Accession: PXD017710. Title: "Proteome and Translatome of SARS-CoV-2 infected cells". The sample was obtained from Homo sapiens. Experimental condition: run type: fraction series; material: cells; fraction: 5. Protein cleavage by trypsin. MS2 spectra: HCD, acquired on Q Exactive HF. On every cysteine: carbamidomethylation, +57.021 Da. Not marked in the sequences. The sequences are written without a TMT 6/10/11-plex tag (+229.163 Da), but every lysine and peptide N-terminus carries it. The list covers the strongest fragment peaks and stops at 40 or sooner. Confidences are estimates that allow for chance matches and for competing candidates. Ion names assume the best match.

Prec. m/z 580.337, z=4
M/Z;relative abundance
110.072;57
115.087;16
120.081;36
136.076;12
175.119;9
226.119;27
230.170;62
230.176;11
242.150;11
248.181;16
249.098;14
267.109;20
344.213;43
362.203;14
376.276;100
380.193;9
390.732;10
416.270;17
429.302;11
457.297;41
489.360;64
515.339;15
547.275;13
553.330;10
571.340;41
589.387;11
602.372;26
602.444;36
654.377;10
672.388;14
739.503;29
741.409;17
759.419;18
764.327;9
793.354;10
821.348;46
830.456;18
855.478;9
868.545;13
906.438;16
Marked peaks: y1 = 376.276 | y2 = 489.360 | y3 = 602.444 | y4 = 739.503 | y5 = 868.545 | b1 = 344.213 | b2 = 457.297 | b3 = 571.340 | b4 = 672.388 | b5 = 759.419 | b6 = 830.456 | b3-H2O = 553.330 | b4-H2O = 654.377 | b5-H2O = 741.409 | a2 = 429.302 | internal LQ = 242.150 | internal EH-H2O = 249.098 | internal EH = 267.109 | internal LEH = 380.193 | imm H = 110.072 | intact tag = 230.170
Peptide matches:
- NLNTSALQLEHEHLIK, near certain, 99%
Theoretical neutral mass: 2317.3160 Da
Share of listed intensity explained: 66%
Bond coverage: 11 of 15
Species: Homo sapiens
Measured neutral mass: 2317.319 Da
Residues whose order the peaks leave open: L7-H11